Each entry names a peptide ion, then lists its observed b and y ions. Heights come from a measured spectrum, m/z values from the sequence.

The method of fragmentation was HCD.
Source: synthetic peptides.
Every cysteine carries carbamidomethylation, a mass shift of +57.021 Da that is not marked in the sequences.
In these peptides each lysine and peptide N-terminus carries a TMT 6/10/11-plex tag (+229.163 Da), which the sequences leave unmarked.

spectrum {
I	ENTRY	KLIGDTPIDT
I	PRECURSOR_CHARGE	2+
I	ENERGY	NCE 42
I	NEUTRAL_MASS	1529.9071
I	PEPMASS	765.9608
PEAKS
120.066 [20] (y1+)
235.092 [30] (y2+)
445.229 [40] (y4+)
493.326 [999] (b5++)
543.850 [150] (b6++)
587.428 [210] (b1+)
592.376 [100] (b7++)
648.918 [10] (b8++)
700.512 [120] (b2+)
706.432 [40] (b9++)
813.596 [60] (b3+)
870.618 [40] (b4+)
985.645 [370] (b5+)
1086.692 [60] (b6+)
}

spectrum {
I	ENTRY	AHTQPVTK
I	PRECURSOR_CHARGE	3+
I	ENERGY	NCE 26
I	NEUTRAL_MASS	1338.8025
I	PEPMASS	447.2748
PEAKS
270.161 [100] (b3++)
334.190 [749] (b4++)
337.226 [729] (y4++)
376.276 [150] (y1+)
382.716 [150] (b5++)
432.250 [140] (b6++)
438.266 [200] (b2+)
477.323 [839] (y2+)
539.314 [180] (b3+)
576.392 [170] (y3+)
667.372 [579] (b4+)
673.445 [999] (y4+)
}

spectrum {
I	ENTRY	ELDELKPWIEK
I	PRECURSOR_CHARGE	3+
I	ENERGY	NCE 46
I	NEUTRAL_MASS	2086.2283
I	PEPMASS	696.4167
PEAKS
359.213 [589] (b1+)
376.276 [440] (y1+)
472.297 [180] (b2+)
505.318 [440] (y2+)
587.324 [999] (b3+)
593.858 [170] (b6++)
618.402 [320] (y3+)
629.900 [40] (y6++)
642.384 [30] (b7++)
686.442 [10] (y7++)
716.366 [809] (b4+)
735.424 [40] (b8++)
750.963 [20] (y8++)
804.482 [130] (y4+)
829.450 [280] (b5+)
856.487 [20] (b10++)
865.019 [10] (y10++)
901.534 [519] (y5+)
1186.708 [10] (b6+)
}

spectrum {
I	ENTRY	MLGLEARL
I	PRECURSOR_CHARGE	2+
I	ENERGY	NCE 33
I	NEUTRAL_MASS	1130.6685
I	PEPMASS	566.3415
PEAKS
132.102 [70] (y1+)
288.203 [20] (y2+)
359.240 [999] (y3+)
361.211 [290] (b1+)
474.295 [160] (b2+)
488.283 [10] (y4+)
500.794 [410] (b7++)
531.316 [160] (b3+)
601.367 [20] (y5+)
644.400 [260] (b4+)
658.388 [150] (y6+)
771.472 [170] (y7+)
773.443 [699] (b5+)
844.480 [90] (b6+)
}

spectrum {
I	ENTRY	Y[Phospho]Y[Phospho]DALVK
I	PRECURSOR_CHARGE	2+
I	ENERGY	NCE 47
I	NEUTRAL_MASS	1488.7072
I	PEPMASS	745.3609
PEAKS
376.276 [999] (y1+)
473.200 [370] (b1+)
475.344 [300] (y2+)
588.428 [90] (y3+)
659.465 [170] (y4+)
716.230 [60] (b2+)
831.256 [410] (b3+)
902.294 [160] (b4+)
1015.378 [50] (b5+)
}

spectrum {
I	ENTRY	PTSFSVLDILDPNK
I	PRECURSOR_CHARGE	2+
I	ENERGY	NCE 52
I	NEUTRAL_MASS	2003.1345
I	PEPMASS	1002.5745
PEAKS
327.223 [80] (b1+)
376.276 [999] (y1+)
428.271 [829] (b2+)
490.319 [420] (y2+)
515.303 [969] (b3+)
587.371 [679] (y3+)
662.371 [470] (b4+)
702.398 [20] (y4+)
749.403 [559] (b5+)
848.472 [100] (b6+)
961.556 [50] (b7+)
1076.583 [110] (b8+)
}

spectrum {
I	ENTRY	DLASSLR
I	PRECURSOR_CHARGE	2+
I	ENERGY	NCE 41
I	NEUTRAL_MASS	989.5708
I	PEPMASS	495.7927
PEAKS
175.119 [999] (y1+)
288.203 [110] (y2+)
345.197 [529] (b1+)
375.235 [60] (y3+)
458.281 [430] (b2+)
462.267 [80] (y4+)
529.318 [490] (b3+)
533.304 [150] (y5+)
616.350 [490] (b4+)
646.388 [819] (y6+)
703.382 [430] (b5+)
}

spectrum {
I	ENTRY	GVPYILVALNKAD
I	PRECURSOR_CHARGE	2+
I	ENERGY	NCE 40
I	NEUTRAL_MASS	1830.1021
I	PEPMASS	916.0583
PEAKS
287.192 [939] (b1+)
386.260 [999] (b2+)
483.313 [50] (b3+)
562.340 [130] (y3+)
646.376 [290] (b4+)
676.383 [180] (y4+)
759.460 [250] (b5+)
789.467 [130] (y5+)
860.504 [230] (y6+)
872.544 [240] (b6+)
959.572 [130] (y7+)
971.613 [110] (b7+)
1042.650 [80] (b8+)
1072.656 [90] (y8+)
1445.857 [80] (y11+)
}

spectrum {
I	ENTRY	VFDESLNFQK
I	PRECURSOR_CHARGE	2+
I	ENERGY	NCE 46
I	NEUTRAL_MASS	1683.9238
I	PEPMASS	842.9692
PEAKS
329.239 [809] (b1+)
376.276 [440] (y1+)
476.307 [250] (b2+)
504.334 [200] (y2+)
591.334 [999] (b3+)
651.403 [140] (y3+)
720.377 [400] (b4+)
765.446 [80] (y4+)
807.409 [320] (b5+)
878.530 [20] (y5+)
920.493 [60] (b6+)
965.562 [20] (y6+)
1034.536 [90] (b7+)
1094.604 [10] (y7+)
}

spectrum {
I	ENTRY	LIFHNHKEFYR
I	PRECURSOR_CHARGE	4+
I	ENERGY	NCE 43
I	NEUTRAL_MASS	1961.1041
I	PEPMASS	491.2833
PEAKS
175.119 [290] (y1+)
338.182 [60] (y2+)
343.254 [999] (b1+)
427.758 [10] (b5++)
456.338 [709] (b2+)
485.251 [100] (y3+)
486.279 [60] (y5++)
554.809 [40] (y6++)
603.407 [310] (b3+)
611.830 [30] (y7++)
614.293 [90] (y4+)
740.466 [30] (b4+)
854.509 [10] (b5+)
}